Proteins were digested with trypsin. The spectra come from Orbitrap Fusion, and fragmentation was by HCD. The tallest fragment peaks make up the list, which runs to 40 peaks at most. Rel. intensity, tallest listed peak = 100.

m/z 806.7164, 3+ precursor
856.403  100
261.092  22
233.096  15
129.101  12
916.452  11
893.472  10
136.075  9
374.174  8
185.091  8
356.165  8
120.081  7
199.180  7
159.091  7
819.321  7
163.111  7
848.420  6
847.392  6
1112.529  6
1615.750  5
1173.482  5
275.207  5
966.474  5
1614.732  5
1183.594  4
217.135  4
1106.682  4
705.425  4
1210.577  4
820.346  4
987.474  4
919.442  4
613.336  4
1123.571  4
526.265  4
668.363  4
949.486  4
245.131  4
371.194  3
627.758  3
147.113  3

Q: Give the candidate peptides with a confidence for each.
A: EMLIGYPPFC(cam)SETPQETYKK (confidence 99%)

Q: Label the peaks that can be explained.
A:
- 147.113: y1+
- 275.207: y2+
- 668.363: y5+
- 893.472: y7+
- 1123.571: y9+
- 1210.577: y10+
- 1614.732: y13+
- 856.403: y14++
- 261.092: b2+
- 374.174: b3+
- 129.101: y1-H2O+
- 847.392: y14-H2O++
- 356.165: b3-H2O+
- 526.265: b5-H2O+
- 233.096: a2+
- 217.135: int ML-CO
- 245.131: int ML
- 120.081: imm. F
- 136.075: imm. Y

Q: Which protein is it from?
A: Serine/threonine-protein kinase 38 (STK38, Q15208), residues 314 to 333.

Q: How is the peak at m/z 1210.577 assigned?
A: m/z 1210.577 is assigned as y10+, that is, the last 10 residues (SETPQETYKK), charge 1+.

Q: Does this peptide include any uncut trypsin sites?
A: After K19; 1 in total.

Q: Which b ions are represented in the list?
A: b2 and b3.